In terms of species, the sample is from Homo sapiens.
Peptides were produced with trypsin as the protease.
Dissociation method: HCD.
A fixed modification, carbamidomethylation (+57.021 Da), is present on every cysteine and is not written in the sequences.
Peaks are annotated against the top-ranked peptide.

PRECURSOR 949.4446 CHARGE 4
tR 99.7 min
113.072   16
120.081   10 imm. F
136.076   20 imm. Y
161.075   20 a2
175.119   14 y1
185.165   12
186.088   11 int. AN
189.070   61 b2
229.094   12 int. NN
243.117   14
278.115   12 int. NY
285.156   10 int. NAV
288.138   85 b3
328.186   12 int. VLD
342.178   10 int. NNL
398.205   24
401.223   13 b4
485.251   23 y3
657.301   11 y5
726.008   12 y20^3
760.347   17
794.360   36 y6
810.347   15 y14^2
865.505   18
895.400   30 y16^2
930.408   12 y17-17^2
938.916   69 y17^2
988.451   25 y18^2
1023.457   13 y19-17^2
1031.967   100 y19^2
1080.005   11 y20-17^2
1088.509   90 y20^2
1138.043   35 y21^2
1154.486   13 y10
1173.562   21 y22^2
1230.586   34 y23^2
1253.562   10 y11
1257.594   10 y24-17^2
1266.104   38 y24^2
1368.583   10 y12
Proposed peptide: GMVLDENYNNLANAVISVSGINHDVTSGDHGDYFR as its M+1 isotope, probable
PTMs: none
Elemental formula: C162H245N47O57S
Bond coverage: 20 of 34
From protein: Carboxypeptidase N catalytic chain (CPN1, P15169)
Protein positions: 344-378